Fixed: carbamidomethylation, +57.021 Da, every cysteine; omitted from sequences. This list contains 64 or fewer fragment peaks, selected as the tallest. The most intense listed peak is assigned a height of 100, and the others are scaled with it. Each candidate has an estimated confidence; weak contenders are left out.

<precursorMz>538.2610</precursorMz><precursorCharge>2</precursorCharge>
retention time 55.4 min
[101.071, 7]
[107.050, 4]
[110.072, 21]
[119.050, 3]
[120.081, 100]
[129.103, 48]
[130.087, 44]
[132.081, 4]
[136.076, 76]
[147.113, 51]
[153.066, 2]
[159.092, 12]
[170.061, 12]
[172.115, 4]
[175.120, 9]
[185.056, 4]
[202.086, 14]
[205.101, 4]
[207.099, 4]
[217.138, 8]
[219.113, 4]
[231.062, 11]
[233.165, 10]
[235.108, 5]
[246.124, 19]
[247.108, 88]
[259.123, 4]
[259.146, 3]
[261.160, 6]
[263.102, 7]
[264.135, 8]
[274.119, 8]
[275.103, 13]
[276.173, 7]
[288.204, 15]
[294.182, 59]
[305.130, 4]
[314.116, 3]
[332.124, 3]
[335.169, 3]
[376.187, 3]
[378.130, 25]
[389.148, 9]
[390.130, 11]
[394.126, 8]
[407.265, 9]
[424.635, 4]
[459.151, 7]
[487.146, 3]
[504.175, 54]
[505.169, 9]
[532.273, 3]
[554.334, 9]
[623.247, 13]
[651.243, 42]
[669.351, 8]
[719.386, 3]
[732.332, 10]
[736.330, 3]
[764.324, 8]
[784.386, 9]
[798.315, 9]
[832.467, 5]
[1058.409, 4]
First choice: QYDDFIFK
Estimated confidence: very strong
Molecular formula: C52H70N10O15
Precursor error: +4.9 ppm
Bonds covered: 5 of 7
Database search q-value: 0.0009
Measured neutral mass: 1074.507 Da
Stretches of unproven order: Q1-Y2
What each peak is: a1 at 101.071; Imm-F at 120.081; y1-H2O at 129.103; y1-NH3 at 130.087; Imm-Y at 136.076; y1 at 147.113; internal DD at 231.062; internal FI-CO at 233.165; internal DF-CO at 235.108; internal FI at 261.160; internal DF at 263.102; a2 at 264.135; b2-H2O at 274.119; b2-NH3 at 275.103; y2-H2O at 276.173; y2 at 294.182; internal DFI at 376.187; internal DDF at 378.130; b3-H2O at 389.148; b3-NH3 at 390.130; internal YDD at 394.126; y3 at 407.265; b4-H2O at 504.175; y4 at 554.334; b5-H2O at 651.243; b6-H2O at 764.324; y6 at 784.386

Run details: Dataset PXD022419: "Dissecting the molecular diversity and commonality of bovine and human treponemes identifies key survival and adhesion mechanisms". The sample: material: cell pellet. enzyme=trypsin. The instrument in this experiment was Q Exactive.